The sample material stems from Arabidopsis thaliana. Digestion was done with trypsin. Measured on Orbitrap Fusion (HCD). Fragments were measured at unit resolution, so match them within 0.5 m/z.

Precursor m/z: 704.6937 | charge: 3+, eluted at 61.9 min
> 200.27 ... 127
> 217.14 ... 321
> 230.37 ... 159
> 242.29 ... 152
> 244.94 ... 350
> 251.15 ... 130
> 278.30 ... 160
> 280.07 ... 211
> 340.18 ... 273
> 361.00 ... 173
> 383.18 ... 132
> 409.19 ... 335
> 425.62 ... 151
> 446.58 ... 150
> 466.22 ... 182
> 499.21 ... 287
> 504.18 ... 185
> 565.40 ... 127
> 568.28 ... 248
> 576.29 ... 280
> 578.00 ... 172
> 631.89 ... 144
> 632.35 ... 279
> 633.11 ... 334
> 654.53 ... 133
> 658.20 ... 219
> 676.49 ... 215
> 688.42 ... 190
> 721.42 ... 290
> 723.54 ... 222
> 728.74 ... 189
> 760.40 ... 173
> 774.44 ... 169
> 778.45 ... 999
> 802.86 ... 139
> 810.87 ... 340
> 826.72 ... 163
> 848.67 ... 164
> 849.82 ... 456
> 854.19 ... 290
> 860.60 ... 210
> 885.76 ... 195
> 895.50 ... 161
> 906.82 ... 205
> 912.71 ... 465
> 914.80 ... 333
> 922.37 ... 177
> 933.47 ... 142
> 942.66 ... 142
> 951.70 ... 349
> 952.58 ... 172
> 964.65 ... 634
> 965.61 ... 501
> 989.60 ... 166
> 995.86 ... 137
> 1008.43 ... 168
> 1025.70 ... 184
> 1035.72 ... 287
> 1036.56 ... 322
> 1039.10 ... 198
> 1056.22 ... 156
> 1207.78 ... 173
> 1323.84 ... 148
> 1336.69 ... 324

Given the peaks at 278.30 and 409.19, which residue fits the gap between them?
A difference of 130.89 is observed; it matches methionine (M), residue mass 131.04.

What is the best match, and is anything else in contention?
PELKPILDEIDAGGPSAMMK (0.99)

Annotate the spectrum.
278.30 [y2], 340.18 [b3], 409.19 [y3], 565.40 [b5], 632.35 [b11²⁺], 721.42 [y7], 760.40 [y8-H2O], 774.44 [y15²⁺ or b7-NH3], 778.45 [y8], 849.82 [y9], 964.65 [y10], 1008.43 [y19²⁺], 1035.72 [b9]

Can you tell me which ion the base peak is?
At m/z 778.45 the ion is y8, which denotes the last 8 residues (GGPSAMMK), charge 1+.